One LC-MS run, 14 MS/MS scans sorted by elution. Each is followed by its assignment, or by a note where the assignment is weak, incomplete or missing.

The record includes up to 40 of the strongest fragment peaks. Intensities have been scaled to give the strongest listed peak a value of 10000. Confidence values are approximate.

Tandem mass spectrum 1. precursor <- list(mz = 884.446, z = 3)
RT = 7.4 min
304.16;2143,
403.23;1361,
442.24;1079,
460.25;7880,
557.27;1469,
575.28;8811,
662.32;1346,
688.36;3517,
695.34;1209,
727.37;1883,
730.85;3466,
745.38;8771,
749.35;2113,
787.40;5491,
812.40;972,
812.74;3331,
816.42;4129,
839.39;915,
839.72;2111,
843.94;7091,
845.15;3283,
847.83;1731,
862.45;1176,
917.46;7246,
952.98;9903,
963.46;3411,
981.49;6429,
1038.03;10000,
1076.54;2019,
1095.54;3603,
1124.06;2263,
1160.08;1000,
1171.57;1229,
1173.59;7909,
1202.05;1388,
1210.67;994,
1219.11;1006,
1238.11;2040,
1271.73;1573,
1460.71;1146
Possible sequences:
- TPDPSSNPYIVFAALLM[Oxidation]AGLDGVER with an M+2 precursor, 0.90
Fragment ions: 575.28 [y5] | 745.38 [y7] | 460.25 [y4] | 816.42 [y8] | 688.36 [y6] | 963.46 [y9] | 304.16 [y2] | 1076.54 [y10] | 727.37 [y7-H2O] | 557.27 [y5-H2O] | 403.23 [y3] | 1171.57 [b11] | 862.45 [prec-CH4SO 3+] | 1460.71 [b14] | 442.24 [y4-H2O] | 1160.08 [y22-NH3 2+]

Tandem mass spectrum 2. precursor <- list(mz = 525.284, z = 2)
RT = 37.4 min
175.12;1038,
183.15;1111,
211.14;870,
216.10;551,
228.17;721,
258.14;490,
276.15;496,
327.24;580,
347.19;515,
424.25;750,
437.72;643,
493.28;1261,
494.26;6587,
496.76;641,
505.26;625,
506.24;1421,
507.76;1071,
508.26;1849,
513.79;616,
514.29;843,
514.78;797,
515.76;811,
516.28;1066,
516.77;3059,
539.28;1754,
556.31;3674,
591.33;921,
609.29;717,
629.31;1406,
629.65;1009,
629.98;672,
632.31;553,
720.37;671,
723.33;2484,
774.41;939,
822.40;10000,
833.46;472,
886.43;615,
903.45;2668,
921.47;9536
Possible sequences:
- KVVNDFAQ[Deamidated]K, 0.99
Fragment ions: 822.40 [y7] | 921.47 [y8] | 494.26 [y4] | 556.31 [b5] | 516.77 [prec-NH3 2+] | 903.45 [b8] | 723.33 [y6] | 539.28 [b5-NH3] | 516.28 [prec-H2O 2+] | 774.41 [b7] | 211.14 [b2-NH3] | 228.17 [b2] | 609.29 [y5] | 886.43 [b8-NH3] | 327.24 [b3] | 347.19 [y3] | 276.15 [y2] | 258.14 [y2-H2O]

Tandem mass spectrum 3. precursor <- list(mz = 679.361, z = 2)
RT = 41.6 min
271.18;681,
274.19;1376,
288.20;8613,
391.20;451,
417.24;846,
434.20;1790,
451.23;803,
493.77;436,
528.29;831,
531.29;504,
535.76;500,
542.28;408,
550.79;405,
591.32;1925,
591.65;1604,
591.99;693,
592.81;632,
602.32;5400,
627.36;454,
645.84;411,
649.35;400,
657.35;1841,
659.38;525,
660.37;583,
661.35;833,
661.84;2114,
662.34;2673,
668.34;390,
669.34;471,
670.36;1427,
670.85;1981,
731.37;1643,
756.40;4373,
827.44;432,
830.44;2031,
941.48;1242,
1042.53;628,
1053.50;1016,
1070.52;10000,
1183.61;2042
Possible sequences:
- GVTNRVQ[Deamidated]ANELR, 0.99
Fragment ions: 1070.52 [b10] | 288.20 [y2] | 602.32 [y5] | 756.40 [b7] | 1183.61 [b11] | 830.44 [y7] | 670.85 [prec-NH3 2+] | 731.37 [y6] | 670.36 [prec-H2O 2+] | 941.48 [b9] | 1053.50 [b10-NH3] | 417.24 [y3] | 528.29 [b5] | 271.18 [y2-NH3] | 592.81 [y10-NH3 2+] | 1042.53 [a10] | 531.29 [y4] | 535.76 [b10 2+] | 627.36 [b6] | 493.77 [y8 2+] | 827.44 [b8] | 542.28 [y9-NH3 2+] | 550.79 [y9 2+]

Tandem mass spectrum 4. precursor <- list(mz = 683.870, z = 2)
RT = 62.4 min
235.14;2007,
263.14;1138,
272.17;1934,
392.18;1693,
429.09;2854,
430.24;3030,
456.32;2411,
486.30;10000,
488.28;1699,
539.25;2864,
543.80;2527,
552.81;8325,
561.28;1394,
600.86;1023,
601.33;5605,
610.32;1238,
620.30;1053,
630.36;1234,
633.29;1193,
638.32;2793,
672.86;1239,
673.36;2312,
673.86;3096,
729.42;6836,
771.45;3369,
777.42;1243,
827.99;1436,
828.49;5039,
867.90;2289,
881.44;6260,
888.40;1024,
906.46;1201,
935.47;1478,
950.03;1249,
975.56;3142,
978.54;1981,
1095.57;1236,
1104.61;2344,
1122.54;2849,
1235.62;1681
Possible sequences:
- YVEFVKN[Deamidated]TLPR, 0.99
Fragment ions: 486.30 [y4] | 552.81 [y9 2+] | 729.42 [y6] | 881.44 [b7] | 601.33 [y5] | 828.49 [y7] | 975.56 [y8] | 539.25 [b4] | 638.32 [b5] | 543.80 [y9-H2O 2+] | 1104.61 [y9] | 235.14 [a2] | 272.17 [y2] | 488.28 [y8 2+] | 392.18 [b3] | 610.32 [a5] | 1095.57 [b9] | 263.14 [b2]

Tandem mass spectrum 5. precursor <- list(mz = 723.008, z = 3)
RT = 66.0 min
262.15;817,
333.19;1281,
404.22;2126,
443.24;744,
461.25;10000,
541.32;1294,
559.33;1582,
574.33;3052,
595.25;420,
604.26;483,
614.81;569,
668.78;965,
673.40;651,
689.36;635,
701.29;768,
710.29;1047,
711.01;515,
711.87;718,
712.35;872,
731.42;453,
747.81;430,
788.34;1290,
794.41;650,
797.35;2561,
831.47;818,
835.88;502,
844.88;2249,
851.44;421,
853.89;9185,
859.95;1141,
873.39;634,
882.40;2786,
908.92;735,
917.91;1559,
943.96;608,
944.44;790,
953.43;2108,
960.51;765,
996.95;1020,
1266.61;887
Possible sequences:
- TRGSTPQ[Deamidated]MESMETGVLGAASR, 0.70
Fragment ions: 461.25 [y5] | 853.89 [b16 2+] | 574.33 [y6] | 882.40 [b17 2+] | 797.35 [b15 2+] | 844.88 [b16-H2O 2+] | 404.22 [y4] | 953.43 [b19 2+] | 917.91 [b18 2+] | 788.34 [b15-H2O 2+] | 333.19 [y3] | 710.29 [b13-H2O 2+] | 996.95 [b20 2+] | 668.78 [b12 2+] | 831.47 [y9] | 262.15 [y2] | 944.44 [b19-H2O 2+] | 960.51 [y10] | 443.24 [y5-H2O] | 908.92 [b18-H2O 2+] | 673.40 [y7] | 873.39 [b17-H2O 2+] | 604.26 [b11 2+] | 747.81 [b14 2+] | 595.25 [b11-H2O 2+]

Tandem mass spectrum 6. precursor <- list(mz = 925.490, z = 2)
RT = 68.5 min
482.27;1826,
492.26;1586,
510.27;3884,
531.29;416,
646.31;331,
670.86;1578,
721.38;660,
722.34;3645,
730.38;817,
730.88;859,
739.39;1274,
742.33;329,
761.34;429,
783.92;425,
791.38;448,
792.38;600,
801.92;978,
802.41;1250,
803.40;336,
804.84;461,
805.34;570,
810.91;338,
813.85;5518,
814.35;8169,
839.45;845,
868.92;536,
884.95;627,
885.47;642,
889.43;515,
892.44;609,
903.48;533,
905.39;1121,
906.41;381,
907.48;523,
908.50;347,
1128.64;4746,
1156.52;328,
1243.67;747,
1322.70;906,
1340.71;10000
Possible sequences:
- TASLHPN[Deamidated]GTAIQQELLR, 0.90
Fragment ions: 1340.71 [y12] | 1128.64 [y10] | 510.27 [b5] | 722.34 [b7] | 482.27 [a5] | 492.26 [b5-H2O] | 670.86 [y12 2+] | 739.39 [y13 2+] | 1322.70 [y12-H2O] | 730.88 [y13-NH3 2+] | 839.45 [y15 2+] | 730.38 [y13-H2O 2+] | 1243.67 [y11]

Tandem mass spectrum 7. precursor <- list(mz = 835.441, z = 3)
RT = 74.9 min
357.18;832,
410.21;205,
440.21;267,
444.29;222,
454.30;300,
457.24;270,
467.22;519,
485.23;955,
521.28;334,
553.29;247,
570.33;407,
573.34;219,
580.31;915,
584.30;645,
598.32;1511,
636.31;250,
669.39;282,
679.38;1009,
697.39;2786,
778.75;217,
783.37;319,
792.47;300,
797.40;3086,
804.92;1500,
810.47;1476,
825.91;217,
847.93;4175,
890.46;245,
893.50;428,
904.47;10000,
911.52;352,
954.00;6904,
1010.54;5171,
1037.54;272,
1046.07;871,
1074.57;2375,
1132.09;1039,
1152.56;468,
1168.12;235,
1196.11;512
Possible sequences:
- IGADGALVITPYYNRPTQ[Deamidated]EGLVR, 0.60
- IGADGALVITPYYN[Deamidated]RPTQEGLVR, 0.35
Same sequence; the site is what is uncertain.
Fragment ions for the first candidate: 904.47 [y15 2+] | 954.00 [y16 2+] | 1010.54 [y17 2+] | 847.93 [y14 2+] | 797.40 [y13 2+] | 697.39 [b8] | 1074.57 [y19 2+] | 598.32 [b7] | 810.47 [b9] | 1132.09 [y20 2+] | 679.38 [b8-H2O] | 485.23 [b6] | 580.31 [b7-H2O] | 1046.07 [y18 2+] | 357.18 [b4] | 467.22 [b6-H2O] | 1196.11 [y22 2+] | 893.50 [b10-H2O] | 570.33 [a7] | 911.52 [b10] | 792.47 [b9-H2O] | 669.39 [a8] | 457.24 [a6] | 444.29 [y4] | 573.34 [y5]

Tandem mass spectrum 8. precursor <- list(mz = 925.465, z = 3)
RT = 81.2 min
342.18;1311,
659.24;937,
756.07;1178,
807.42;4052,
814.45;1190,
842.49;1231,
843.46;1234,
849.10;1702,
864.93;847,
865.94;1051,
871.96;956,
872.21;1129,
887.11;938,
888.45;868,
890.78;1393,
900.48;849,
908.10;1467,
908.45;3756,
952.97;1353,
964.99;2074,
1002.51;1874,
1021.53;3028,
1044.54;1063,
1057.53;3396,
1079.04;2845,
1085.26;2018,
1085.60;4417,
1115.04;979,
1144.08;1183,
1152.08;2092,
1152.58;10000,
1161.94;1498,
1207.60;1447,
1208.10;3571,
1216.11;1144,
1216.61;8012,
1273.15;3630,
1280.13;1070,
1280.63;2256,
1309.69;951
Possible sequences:
- NNLQFDLLSDGNREISDKYGALYK with an M+1 precursor, 0.90
Fragment ions: 1152.58 [y20 2+] | 1216.61 [y21 2+] | 807.42 [y14 2+] | 908.45 [y16 2+] | 1273.15 [y22 2+] | 1208.10 [y21-NH3 2+] | 1021.53 [y18 2+] | 1079.04 [y19 2+] | 964.99 [y17 2+] | 849.10 [y22 3+] | 1207.60 [y21-H2O 2+] | 342.18 [b3] | 1044.54 [y9] | 887.11 [y23 3+] | 864.93 [y15 2+]

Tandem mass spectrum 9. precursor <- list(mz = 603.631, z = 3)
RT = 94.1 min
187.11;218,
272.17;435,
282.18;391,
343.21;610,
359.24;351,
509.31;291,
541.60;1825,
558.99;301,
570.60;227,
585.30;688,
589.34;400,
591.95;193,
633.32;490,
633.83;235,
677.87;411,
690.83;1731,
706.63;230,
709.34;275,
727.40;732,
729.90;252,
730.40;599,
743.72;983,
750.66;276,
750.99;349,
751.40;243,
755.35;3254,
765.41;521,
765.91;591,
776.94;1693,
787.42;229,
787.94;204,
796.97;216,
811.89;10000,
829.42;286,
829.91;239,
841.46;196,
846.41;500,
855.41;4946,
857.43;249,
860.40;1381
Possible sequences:
- VSLEDAYAFQ[Deamidated]SFFRK, 0.80
Fragment ions: 811.89 [y13 2+] | 855.41 [y14 2+] | 755.35 [y12 2+] | 541.60 [y13 3+] | 690.83 [y11 2+] | 846.41 [y14-H2O 2+] | 633.32 [y10 2+] | 282.18 [b3-H2O] | 187.11 [b2]

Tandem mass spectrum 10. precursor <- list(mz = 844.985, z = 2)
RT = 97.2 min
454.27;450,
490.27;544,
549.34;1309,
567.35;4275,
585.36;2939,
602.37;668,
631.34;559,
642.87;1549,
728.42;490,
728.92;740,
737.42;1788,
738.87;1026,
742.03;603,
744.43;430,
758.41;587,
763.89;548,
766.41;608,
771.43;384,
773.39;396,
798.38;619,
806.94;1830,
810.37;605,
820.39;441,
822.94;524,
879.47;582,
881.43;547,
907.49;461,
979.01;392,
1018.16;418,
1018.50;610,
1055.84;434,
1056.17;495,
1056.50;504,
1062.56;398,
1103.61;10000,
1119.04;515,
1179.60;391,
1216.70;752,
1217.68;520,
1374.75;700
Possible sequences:
- TLVGTLPVYLNALEGK with an M+1 precursor, 0.90
Fragment ions: 1103.61 [y10] | 567.35 [b6-H2O] | 585.36 [b6] | 737.42 [y14 2+] | 1216.70 [y11] | 728.92 [y14-NH3 2+] | 1374.75 [y13] | 631.34 [y6] | 490.27 [int(VYLN)] | 728.42 [y14-H2O 2+] | 907.49 [y8] | 454.27 [b5-H2O] | 744.43 [y7]

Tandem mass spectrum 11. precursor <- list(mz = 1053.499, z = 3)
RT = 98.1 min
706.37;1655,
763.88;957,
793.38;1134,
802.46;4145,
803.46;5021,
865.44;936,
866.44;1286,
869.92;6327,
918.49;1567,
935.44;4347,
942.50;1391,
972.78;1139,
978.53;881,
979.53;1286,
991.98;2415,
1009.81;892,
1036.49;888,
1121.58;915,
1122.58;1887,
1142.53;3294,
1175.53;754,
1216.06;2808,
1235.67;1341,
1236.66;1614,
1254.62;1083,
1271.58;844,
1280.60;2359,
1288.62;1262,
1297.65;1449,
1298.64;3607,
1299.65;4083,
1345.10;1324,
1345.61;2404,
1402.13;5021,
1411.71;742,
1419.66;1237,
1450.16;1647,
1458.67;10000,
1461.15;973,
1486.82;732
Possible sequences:
- IQINEEFWDIMPDDYKDLVTHSTYGK with an M+1 precursor, 0.99
Fragment ions: 1458.67 [y24 2+] | 869.92 [y15 2+] | 1402.13 [y23 2+] | 935.44 [y16 2+] | 1142.53 [y19 2+] | 1216.06 [y20 2+] | 991.98 [y17 2+] | 1345.61 [b22 2+] | 1280.60 [y21 2+] | 706.37 [y12 2+] | 1450.16 [y24-NH3 2+] | 1345.10 [y22 2+] | 1288.62 [b10] | 1419.66 [b11] | 972.78 [y24 3+] | 793.38 [y7] | 763.88 [y13 2+] | 1271.58 [b10-NH3] | 1175.53 [b9] | 1411.71 [y12]

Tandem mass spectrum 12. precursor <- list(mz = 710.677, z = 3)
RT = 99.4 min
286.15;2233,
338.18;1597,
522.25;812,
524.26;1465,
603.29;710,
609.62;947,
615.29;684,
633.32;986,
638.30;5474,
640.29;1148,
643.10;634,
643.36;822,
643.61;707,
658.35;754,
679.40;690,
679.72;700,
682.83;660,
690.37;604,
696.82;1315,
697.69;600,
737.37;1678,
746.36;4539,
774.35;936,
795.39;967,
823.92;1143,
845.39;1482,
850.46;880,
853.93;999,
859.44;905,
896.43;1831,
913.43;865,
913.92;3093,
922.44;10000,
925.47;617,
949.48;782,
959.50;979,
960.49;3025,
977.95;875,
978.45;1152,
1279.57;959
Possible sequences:
- VWPGYVSDDLM[Oxidation]LVNWYR with an M+1 precursor, 0.99
Fragment ions: 922.44 [y15 2+] | 638.30 [y4] | 913.92 [y15-NH3 2+] | 286.15 [b2] | 737.37 [y5] | 338.18 [y2] | 524.26 [y3] | 1279.57 [b11] | 850.46 [y6] | 913.43 [y15-H2O 2+] | 603.29 [b5]

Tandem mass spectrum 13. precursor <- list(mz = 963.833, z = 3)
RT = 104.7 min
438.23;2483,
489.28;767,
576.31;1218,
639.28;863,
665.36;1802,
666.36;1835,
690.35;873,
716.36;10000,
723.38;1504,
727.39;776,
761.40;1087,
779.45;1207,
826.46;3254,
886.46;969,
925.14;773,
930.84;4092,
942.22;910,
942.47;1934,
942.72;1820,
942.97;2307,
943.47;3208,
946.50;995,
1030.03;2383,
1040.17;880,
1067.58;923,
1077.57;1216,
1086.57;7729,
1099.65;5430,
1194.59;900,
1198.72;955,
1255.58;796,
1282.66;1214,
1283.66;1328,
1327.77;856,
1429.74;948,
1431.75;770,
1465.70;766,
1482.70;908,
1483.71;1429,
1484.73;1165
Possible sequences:
- NTVIIMTSNIASDIIRDSGGLPESEVR with an M+2 precursor, 0.60
Fragment ions: 716.36 [y6] | 1086.57 [b21 2+] | 943.47 [y9] | 1030.03 [b20 2+] | 1077.57 [b21-H2O 2+] | 886.46 [y8]

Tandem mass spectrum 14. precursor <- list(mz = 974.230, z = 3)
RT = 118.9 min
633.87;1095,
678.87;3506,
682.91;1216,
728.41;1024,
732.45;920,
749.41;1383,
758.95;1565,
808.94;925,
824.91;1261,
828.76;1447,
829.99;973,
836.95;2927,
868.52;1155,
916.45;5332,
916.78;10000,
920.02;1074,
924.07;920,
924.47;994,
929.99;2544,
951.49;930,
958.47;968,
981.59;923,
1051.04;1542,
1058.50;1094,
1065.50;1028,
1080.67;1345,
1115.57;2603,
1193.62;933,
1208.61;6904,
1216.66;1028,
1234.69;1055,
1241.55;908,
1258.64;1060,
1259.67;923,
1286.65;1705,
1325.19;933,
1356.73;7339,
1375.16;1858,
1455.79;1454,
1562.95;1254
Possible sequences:
- VILKDLADIVGQVVVPIQN[Deamidated]VTELKEGK with an M+2 precursor, 0.55
- VILKDLADIVGQVVVPIQ[Deamidated]NVTELKEGK with an M+2 precursor, 0.15
Fragment ions for the first candidate: 1356.73 [y12] | 678.87 [y12 2+] | 1455.79 [y13] | 1080.67 [b10] | 1562.95 [b15] | 682.91 [b13 2+] | 868.52 [b8] | 920.02 [y17 2+] | 728.41 [y13 2+] | 981.59 [b9] | 1259.67 [y11] | 732.45 [b14 2+]

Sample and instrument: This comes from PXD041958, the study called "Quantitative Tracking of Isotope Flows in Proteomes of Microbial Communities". The study develops a proteomic stable isotope probing method that identifies and quantifies 15N incorporation into thousands of proteins from microbial community samples. It was validated with acid mine drainage biofilm standards of known 15N enrichment and then used to follow 15N flow from established into regrowing biofilms over time. These runs are repeat injections of one dynamic SIP sample at the first time point. Sample conditions: organism: acid mine drainage microbial community; material: biofilm; time: time point 0; setting: laboratory bioreactor, 40 °C, aerobic. Enzyme used for proteolysis: trypsin. Instrument: LTQ Orbitrap Velos; fragmentation: CID.